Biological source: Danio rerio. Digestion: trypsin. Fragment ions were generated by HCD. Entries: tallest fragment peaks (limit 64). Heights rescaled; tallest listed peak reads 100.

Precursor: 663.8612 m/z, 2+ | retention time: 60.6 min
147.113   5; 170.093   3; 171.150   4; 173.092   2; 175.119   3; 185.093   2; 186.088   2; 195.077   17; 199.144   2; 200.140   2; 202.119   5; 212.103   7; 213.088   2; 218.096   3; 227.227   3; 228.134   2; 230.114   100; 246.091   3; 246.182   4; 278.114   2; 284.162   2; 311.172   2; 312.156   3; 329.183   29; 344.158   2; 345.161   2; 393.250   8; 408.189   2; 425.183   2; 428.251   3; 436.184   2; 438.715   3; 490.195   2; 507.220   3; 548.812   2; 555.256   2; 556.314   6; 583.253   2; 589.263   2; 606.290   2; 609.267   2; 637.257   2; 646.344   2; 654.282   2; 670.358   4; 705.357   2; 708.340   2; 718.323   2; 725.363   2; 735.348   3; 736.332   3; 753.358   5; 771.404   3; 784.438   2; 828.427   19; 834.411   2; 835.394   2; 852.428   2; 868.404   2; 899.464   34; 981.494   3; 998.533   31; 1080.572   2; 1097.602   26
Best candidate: TQVVAGTNYFVK (confidence 90%)
Theoretical neutral mass: 1325.6980 Da | Mass error: +7.5 ppm | Explained intensity: 75% | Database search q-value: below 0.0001 | Source protein: Cystatin-B (cst14a.1, E7EYW5) | Species: Danio rerio | Order not shown by the fragments: T1-Q2
Assigned peaks: y1+ = 147.11, internal VV-CO = 171.15, internal VV = 199.14, internal QV-CO = 200.14, a2+ = 202.12, b2-H2O+ = 212.10, b2-NH3+ = 213.09, internal QV = 228.13, b2+ = 230.11, y2+ = 246.18, internal NY = 278.11, b3-H2O+ = 311.17, b3-NH3+ = 312.16, b3+ = 329.18, internal AGTN = 344.16, y3+ = 393.25, internal NYF = 425.18, b4+ = 428.25, internal GTNY = 436.18, b6+ = 556.31, y5+ = 670.36, b8+ = 771.40, y7+ = 828.43, y8+ = 899.46, y9+ = 998.53, y10-NH3+ = 1080.57, y10+ = 1097.60